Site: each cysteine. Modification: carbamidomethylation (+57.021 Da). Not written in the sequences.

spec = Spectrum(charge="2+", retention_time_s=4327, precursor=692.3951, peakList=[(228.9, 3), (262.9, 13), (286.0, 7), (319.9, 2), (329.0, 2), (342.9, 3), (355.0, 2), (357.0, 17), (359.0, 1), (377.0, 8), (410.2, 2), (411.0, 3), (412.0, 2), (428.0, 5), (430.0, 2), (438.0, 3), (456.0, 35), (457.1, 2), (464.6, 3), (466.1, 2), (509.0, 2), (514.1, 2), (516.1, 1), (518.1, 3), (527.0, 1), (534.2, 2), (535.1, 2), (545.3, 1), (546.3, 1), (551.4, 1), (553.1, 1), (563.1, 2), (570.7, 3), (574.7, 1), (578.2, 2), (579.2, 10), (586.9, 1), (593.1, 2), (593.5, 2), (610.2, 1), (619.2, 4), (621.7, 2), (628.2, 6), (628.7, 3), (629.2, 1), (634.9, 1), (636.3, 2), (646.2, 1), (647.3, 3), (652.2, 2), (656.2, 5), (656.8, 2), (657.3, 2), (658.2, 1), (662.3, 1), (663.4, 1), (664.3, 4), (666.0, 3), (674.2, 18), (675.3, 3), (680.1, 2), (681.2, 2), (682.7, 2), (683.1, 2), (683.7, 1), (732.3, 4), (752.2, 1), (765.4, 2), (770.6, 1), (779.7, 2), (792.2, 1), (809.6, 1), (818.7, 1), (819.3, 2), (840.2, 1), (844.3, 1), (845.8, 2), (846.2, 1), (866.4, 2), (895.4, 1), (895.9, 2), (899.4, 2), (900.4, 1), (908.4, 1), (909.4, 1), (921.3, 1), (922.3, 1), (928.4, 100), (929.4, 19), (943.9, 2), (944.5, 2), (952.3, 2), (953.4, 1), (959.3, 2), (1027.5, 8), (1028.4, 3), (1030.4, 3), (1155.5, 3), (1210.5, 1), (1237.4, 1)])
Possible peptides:
  DLGAVPVITSGNLK (likely)
  DLGAVPVLTSGNLK (unlikely)
I/L variants: identical fragment masses.
Annotation, taking the likeliest candidate: y5 (518.1), y6 (619.2), y7 (732.3), y9 (928.4), y9++ (464.6), y10 (1027.5), y10++ (514.1), y12 (1155.5), y12++ (578.2), b2 (228.9), b3 (286.0), b4 (357.0), b5 (456.0), b8 (765.4), b5-H2O (438.0), a4 (329.0), a5 (428.0), b5 M+1 (457.1), y9 M+1 (929.4), y10 M+1 (1028.4)

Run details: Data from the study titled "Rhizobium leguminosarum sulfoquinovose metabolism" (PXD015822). The specimen is from Rhizobium cf. leguminosarum. Recorded for this sample: material: whole cell lysate; treatment: sulfoquinovose. The digestion used trypsin. Measured on LTQ Orbitrap Elite (CID). Fragment tolerance: 0.5 m/z.